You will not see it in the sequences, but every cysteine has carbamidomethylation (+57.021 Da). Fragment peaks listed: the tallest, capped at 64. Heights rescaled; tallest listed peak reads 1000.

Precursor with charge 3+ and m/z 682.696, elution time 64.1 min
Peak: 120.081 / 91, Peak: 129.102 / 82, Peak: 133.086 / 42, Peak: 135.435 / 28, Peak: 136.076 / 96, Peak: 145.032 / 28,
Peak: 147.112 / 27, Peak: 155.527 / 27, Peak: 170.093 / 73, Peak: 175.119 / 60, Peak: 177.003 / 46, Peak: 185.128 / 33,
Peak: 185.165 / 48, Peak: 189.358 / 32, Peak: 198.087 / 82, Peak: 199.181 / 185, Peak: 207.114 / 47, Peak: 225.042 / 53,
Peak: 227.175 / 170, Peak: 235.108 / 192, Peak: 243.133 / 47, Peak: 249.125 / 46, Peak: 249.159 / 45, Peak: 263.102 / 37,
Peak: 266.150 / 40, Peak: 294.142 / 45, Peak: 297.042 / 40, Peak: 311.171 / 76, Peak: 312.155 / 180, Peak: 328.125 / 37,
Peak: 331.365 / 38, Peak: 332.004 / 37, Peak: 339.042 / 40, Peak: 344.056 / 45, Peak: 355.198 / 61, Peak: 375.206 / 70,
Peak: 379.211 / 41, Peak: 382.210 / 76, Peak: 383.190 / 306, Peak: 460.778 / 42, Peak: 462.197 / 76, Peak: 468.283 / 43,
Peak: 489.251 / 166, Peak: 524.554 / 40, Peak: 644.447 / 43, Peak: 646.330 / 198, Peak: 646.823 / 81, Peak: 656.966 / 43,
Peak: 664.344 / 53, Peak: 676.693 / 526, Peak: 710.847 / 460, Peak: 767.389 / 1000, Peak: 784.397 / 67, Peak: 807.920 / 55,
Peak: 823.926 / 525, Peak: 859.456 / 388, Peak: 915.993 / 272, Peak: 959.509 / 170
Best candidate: QSLAIIEYLEEMRPTPR (confident)
PTMs: none | Elemental formula: C90H148N24O28S | Monoisotopic mass: 2045.0616 Da | Intensity explained: 70% | Backbone bonds with an ion: 9 of 16 | Protein match: Maleylacetoacetate isomerase (GSTZ1, O43708) | Position in protein: 71-87 | Precursor neutral mass: 2045.066 Da | Order not fixed by the main ion series: Y8-E11, M12-P16
Peak annotations: imm Y (136.076), y1 (175.119), int. LA (185.128), b2-H2O (198.087), int. II-CO (199.181), int. II (227.175), int. IE (243.133), b3-H2O (311.171), b3-NH3 (312.155), y6(2+) (379.211), b4-H2O (382.210), b4-NH3 (383.190), y10(2+) (646.330), precursor-H2O(3+) (676.693), y11(2+) (710.847), y12(2+) (767.389), y13(2+) (823.926), y14(2+) (859.456), y15(2+) (915.993), y16(2+) (959.509)

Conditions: The biological material was derived from Homo sapiens. Acquired with HCD fragmentation.